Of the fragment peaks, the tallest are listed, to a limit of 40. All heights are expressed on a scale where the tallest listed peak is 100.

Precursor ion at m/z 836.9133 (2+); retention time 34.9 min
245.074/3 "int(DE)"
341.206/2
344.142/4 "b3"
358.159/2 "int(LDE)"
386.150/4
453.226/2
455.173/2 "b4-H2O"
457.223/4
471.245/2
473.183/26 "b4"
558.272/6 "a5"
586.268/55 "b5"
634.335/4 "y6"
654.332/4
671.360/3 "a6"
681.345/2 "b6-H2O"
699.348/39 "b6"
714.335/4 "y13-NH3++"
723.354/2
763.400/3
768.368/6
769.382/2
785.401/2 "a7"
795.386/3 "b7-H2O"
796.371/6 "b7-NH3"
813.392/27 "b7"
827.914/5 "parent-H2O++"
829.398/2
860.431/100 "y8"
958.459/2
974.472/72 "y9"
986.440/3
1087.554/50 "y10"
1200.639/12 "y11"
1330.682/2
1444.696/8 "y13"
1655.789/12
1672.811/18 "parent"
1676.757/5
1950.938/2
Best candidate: DLDEILNPESESAIK, probability 99%
Formula: C71H117N17O29 | Error: -4.9 ppm | Matched intensity: 88% | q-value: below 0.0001 | Source protein: Glucosidase 2 subunit beta (PDIGIT_LOCUS13337, A0A9W4USI1) | Protein's organism: Periconia digitata

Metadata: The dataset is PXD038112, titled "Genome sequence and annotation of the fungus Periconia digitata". Organism: Periconia digitata. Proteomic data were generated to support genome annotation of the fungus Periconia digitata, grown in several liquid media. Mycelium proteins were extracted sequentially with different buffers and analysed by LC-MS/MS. The peptides result from digestion with trypsin. MS used: timsTOF Pro.